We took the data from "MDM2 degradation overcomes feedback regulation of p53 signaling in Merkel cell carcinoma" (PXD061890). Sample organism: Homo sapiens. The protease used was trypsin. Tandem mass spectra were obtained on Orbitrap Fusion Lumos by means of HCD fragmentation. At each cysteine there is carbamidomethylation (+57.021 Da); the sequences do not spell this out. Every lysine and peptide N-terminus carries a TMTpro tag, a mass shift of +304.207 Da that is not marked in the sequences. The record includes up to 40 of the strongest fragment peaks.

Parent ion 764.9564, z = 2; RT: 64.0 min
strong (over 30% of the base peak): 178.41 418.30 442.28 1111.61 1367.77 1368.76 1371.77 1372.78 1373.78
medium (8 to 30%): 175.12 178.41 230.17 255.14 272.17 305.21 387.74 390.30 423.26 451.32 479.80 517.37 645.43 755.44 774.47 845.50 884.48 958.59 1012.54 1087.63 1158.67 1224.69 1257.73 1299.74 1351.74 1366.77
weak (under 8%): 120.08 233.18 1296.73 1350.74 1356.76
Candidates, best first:
1. LVQEALEAVPR (99%)
Modifications: only the fixed ones
Molecular formula: C62[13C]7H118N16[15N]2O20
Theoretical neutral mass: 1527.8945 Da
Error: +2.4 ppm
Explained intensity: 38%
Protein: Periodic tryptophan protein 2 homolog (PWP2, Q15269)
Protein positions: 774-784
Precursor neutral mass: 1527.898 Da
Residues whose order the peaks leave open: none
Peak assignments: y1 (175.12), y2-17 (255.14), y2 (272.17), cleaved tag (305.21), a1 (390.30), b1 (418.30), y4 (442.28), b2 (517.37), b3 (645.43), y7 (755.44), b4 (774.47), b5 (845.50), y8 (884.48), b6 (958.59), y9 (1012.54), b7 (1087.63), y10 (1111.61), b8 (1158.67), b9 (1257.73)